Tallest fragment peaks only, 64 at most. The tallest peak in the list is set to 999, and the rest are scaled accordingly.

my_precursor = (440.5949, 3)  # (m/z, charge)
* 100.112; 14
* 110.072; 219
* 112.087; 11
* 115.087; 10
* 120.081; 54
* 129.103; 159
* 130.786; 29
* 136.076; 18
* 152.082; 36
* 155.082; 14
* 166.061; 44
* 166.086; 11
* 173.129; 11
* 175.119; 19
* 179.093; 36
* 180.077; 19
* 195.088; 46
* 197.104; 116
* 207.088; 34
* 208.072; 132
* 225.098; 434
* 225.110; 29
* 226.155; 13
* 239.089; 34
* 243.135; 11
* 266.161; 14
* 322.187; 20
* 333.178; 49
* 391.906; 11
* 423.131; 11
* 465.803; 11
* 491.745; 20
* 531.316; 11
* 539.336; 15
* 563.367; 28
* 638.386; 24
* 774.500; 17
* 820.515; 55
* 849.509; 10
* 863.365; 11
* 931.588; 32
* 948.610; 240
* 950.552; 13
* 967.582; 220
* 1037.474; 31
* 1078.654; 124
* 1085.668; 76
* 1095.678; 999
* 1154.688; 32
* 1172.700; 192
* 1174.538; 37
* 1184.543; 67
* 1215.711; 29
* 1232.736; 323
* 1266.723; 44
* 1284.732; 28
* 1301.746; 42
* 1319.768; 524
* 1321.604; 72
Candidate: SHKTFRIKRF
Confidence: firm, 99%
PTMs: none
Calculated monoisotopic mass: 1318.7622 Da
Mass error: +0.5 ppm
Matched intensity: 65%
Source protein: Large ribosomal subunit protein eL39 (RPL39, P62891)
Species: Homo sapiens
Interpreted peaks:
* 166.086 = y1 +F
* 322.187 = y2 +R
* 563.367 = y4 +IK
* 967.582 = y7 +TFR
* 1095.678 = y8 +K
* 1232.736 = y9 +H
* 225.098 = b2 +SH
* 1154.688 = b9
* 849.509 = y6-NH3
* 950.552 = y7-NH3
* 1078.654 = y8-NH3
* 539.336 = y8-H2O^2
* 1215.711 = y9-NH3
* 207.088 = b2-H2O
* 197.104 = a2
* 1319.768 = parent
* 266.161 = internal HK
* 110.072 = imm. H
* 112.087 = imm. R-NH3
* 120.081 = imm. F

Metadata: Sample from Homo sapiens. Recorded for this sample: material: leukemic blasts; clinical group: acute myeloid leukemia; extract: MHC class I peptides. The peptides were measured without protease digestion. Instrument of acquisition: Q Exactive HF.